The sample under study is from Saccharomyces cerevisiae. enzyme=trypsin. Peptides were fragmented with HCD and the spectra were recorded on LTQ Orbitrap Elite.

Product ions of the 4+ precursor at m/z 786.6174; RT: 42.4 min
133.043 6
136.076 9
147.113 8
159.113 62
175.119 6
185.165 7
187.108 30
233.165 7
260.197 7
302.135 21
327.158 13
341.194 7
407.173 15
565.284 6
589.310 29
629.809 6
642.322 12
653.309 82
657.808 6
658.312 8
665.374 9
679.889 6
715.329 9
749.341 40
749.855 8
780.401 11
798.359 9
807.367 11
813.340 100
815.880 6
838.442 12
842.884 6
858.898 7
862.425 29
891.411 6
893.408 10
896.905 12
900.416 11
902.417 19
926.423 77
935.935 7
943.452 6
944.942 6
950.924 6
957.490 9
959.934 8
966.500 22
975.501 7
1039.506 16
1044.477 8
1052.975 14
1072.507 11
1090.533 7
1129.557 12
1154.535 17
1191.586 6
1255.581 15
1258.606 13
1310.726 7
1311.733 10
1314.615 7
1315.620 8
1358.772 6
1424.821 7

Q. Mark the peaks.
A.
imm C(cam) 133.043
imm Y 136.076
a2 159.113
y1 175.119
b2 187.108
b3 302.135
y5 2+ 327.158
internal PSR 341.194
y6 2+ 407.173
b10 2+ 565.284
y5-CH4SO 589.310
b11 2+ 629.809
b6 642.322
y5 653.309
b12 2+ 658.312
internal PSRPVQ 665.374
y6-CH4SO 749.341
y6 813.340
b8 838.442
b17 2+ 858.898
y7-CH4SO 862.425
b18-H2O 2+ 900.416
y7 926.423
b19-H2O 2+ 935.935
b19 2+ 944.942
b9 966.500
y8 1039.506
b21 2+ 1052.975
y9-CH4SO 1090.533
b10 1129.557
y9 1154.535
y10-CH4SO 1191.586
y10 1255.581
b11 1258.606
b12 1315.620

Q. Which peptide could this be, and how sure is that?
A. SVDPSRPVQYEGGGADTTATDIIC[+57.0215]PM[+15.9949]YAR [99%]

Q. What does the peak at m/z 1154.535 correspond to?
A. Ion y9 is the peak at m/z 1154.535: the last 9 residues (DIICPMYAR), charge 1+.